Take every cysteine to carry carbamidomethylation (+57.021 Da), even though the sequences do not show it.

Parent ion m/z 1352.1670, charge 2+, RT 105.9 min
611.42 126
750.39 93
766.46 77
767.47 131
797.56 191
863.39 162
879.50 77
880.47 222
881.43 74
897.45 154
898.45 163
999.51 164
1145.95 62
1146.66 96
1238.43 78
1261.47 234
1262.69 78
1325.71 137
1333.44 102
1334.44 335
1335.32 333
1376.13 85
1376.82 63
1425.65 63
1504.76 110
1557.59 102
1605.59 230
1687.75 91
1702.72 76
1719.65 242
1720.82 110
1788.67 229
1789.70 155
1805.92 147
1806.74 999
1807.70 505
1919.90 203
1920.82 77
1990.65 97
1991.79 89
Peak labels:
ion	m/z
y5	611.42
y7	797.56
y8	898.45
y9	999.51
y10	1146.66
y11	1261.47
y12	1376.82
y13	1504.76
y14	1605.59
y15	1719.65
y16	1806.74
y17	1919.90
y18	1990.65
y23^2	1238.43
b9	897.45
b15	1557.59
b17	1805.92
y15-NH3	1702.72
b8-H2O	766.46
b8-NH3	767.47
b9-H2O	879.50
b14-NH3	1425.65
b16-NH3	1687.75
b9-NH3 or y8-H2O	880.47
b17-NH3 or y16-H2O	1788.67
y15 M+1	1720.82
y16 M+1	1807.70
y17 M+1	1920.82
y18 M+1	1991.79
Peptide: INSAVNNAISNTQDDFTTSVDVMLK(+6.02) (prob. 99%)
Modified residues: a heavy SILAC label on K25
Error: +1.1 ppm
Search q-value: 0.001
Protein match: Signal recognition particle subunit SRP54 (SRP54, P20424)
Protein positions: 10-34
Organism: Saccharomyces cerevisiae
Neutral mass: 2702.319 Da
Residues the ladder does not order: I1-N2, S3-N7, S19-V20, D21-K25

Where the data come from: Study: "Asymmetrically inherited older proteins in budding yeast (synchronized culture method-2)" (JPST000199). Origin (species): Saccharomyces cerevisiae. Conditions of this sample: run type: fraction series; material: daughter cells; time: one synchronized cell cycle from virgin G1 cells; fraction: 2. Digestion enzyme: trypsin. Recorded on LTQ Orbitrap. The fragment scans are low resolution (about ±0.5 m/z).